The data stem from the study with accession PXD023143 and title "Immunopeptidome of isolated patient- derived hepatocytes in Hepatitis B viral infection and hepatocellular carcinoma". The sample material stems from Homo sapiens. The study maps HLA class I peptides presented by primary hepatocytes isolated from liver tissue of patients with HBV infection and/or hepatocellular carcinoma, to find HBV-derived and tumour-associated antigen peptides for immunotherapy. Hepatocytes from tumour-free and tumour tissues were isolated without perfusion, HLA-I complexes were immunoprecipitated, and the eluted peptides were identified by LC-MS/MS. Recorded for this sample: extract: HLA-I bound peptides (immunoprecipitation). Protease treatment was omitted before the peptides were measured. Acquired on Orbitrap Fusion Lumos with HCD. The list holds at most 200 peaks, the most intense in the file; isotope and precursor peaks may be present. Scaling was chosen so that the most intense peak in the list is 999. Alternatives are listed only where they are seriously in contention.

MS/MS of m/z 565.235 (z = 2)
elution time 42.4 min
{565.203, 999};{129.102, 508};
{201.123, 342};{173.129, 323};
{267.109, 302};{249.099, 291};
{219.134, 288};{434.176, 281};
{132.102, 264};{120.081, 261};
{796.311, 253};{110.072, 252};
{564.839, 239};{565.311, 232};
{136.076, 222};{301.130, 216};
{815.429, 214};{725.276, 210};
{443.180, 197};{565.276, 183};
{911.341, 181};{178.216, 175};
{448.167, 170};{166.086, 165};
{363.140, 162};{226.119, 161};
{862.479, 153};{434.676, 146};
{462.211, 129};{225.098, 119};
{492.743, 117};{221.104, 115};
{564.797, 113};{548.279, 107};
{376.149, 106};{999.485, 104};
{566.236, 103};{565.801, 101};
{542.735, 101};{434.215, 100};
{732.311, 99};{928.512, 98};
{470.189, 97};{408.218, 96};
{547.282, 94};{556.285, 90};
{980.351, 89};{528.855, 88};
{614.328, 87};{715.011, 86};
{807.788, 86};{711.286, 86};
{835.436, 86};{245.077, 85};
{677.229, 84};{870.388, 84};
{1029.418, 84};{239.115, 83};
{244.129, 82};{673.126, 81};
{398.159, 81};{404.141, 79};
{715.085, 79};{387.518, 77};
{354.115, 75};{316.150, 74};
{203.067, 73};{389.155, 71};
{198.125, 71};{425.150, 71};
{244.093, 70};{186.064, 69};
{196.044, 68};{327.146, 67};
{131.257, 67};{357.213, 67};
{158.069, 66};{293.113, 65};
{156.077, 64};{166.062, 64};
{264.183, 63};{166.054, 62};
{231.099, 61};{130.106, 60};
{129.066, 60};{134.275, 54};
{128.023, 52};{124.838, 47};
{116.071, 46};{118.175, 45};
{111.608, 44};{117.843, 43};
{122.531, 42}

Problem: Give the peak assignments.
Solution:
- y1, 132.102
- y2, 219.134
- b2, 301.130
- b3, 448.167
- b5, 725.276
- b5++, 363.140
- b6, 796.311
- b7, 911.341
- y2-H2O, 201.123
- y3-H2O, 316.150
- b6-CH4SO, 732.311
- b8-H2O, 980.351
- internal M[+15.9949]YN, 425.150
- Imm-H, 110.072
- Imm-Y, 136.076

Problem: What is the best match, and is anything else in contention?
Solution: YHM[+15.9949]YNADSI (0.99)

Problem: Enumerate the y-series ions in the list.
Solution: y1 and y2.

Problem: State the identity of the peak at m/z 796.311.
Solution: m/z 796.311 is due to b6, that is, the first 6 residues (YHMYNA), charge 1+.